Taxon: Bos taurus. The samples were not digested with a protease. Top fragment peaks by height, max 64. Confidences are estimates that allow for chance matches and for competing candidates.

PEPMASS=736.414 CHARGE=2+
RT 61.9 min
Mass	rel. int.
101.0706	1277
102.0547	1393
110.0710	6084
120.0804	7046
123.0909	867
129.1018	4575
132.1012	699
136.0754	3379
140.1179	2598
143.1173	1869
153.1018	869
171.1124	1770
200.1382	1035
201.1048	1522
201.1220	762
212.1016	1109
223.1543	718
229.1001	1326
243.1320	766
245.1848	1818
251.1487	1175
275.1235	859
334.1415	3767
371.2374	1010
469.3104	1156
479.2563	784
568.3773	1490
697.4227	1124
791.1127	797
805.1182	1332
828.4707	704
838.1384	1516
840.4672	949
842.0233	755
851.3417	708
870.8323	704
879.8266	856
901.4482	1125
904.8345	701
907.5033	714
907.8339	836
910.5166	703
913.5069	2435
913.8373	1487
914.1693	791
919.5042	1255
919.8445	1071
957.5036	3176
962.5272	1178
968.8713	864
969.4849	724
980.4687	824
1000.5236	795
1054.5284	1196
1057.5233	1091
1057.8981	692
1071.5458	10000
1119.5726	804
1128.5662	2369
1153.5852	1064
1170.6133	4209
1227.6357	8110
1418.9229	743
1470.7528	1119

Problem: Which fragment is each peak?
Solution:
- y1 +L, 132.10
- y2 +L, 245.18
- b2 +VA, 171.11
- b5 +GKI, 469.31
- b6 +V, 568.38
- b7 +E, 697.42
- b9 +ME, 957.50
- b9++, 479.26
- b10 +N, 1071.55
- b11 +V, 1170.61
- b12 +G, 1227.64
- b2-H2O, 153.10
- b10-NH3, 1054.53
- b11-NH3, 1153.59
- a2, 143.12
- a3, 200.14
- immonium E, 102.05

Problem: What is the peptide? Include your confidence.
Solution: VAGKIVEMENVGLL, probability 99%

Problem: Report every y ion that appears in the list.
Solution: y1 and y2.

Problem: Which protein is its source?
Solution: Neutral amino acid transporter B(0) (SLC1A5, Q95JC7), residues 284 to 297.